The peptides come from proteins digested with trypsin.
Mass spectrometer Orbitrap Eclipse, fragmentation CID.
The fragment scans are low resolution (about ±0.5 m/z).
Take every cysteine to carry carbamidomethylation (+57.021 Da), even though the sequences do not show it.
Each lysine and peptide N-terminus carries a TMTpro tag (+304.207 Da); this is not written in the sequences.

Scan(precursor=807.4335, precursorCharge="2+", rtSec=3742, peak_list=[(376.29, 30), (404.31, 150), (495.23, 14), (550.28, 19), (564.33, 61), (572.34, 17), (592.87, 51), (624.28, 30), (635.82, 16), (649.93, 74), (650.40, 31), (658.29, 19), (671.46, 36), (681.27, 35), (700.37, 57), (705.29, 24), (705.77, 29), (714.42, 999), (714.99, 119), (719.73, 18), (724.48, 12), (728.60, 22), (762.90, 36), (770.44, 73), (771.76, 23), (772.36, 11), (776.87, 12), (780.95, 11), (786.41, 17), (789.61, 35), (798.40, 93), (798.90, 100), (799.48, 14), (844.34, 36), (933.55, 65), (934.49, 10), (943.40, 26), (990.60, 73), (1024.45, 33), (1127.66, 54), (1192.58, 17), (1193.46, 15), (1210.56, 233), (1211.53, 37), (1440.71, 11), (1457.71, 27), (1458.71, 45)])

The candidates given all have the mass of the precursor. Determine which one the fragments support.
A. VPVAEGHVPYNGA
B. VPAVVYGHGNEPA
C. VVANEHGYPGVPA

Select B (VPAVVYGHGNEPA). Ion types: b and y; matched: 5 for A, 17 for B and 4 for C.

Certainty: 99%
Peak annotations: 714.42 (b11^2) | 1210.56 (y12) | 404.31 (b1) | 798.40 (precursor-18^2) | 649.93 (b10^2) | 990.60 (b7) | 770.44 (b5) | 933.55 (b6) | 564.33 (b8^2) | 1127.66 (b8) | 592.87 (b9^2) | 1211.53 (y12+i) | 844.34 (y8) | 671.46 (b4) | 762.90 (b12^2) | 681.27 (y7) | 1024.45 (y10-18) | 624.28 (y6) | 376.29 (a1) | 943.40 (y9) | 572.34 (b3) | 1192.58 (y12-18) | 934.49 (b6+i)